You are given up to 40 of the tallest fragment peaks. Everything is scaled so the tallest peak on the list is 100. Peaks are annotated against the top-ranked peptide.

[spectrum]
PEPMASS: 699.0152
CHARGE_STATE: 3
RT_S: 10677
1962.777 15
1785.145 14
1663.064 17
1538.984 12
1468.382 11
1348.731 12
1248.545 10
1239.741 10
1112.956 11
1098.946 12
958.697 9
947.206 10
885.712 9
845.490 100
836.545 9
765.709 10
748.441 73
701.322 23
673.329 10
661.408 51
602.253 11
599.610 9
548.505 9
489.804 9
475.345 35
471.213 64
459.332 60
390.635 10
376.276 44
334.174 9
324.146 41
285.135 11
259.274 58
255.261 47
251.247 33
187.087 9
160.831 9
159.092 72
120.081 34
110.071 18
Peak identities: {"y1": 376.28, "y2": 475.35, "y4": 661.41, "y5": 748.44, "y6": 845.49, "b2": 324.15, "b3": 471.21, "b4": 602.25, "b5": 701.32, "a5": 673.33, "int. HF": 285.14, "int. VFS": 334.17, "imm H": 110.07, "imm F": 120.08, "imm W": 159.09}
What it could be:
#1 WHFMVFSWEPSGEVK[+229.1629]: 99%
Molecular formula: C98[13C]4H140N21[15N]O24S
Explained intensity: 59%
Bond coverage: 9 of 14
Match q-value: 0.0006
Protein's organism: Mytilus galloprovincialis
Precursor neutral mass: 2094.024 Da

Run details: Sampled organism(s): Mytilus galloprovincialis. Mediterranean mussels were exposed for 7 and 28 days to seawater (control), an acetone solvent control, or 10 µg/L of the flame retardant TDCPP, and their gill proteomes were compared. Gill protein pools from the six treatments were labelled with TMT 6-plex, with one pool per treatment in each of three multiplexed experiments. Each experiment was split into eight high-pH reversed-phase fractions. The sample: run type: fraction series; material: gills; mixed conditions: control, solvent control (acetone) and TDCPP 10 µg/L at 7 and 28 days; extract: high pH reversed-phase peptide fraction; fraction: fraction 7. Enzymatic digestion was performed using trypsin. Which instrument? LTQ Orbitrap Elite.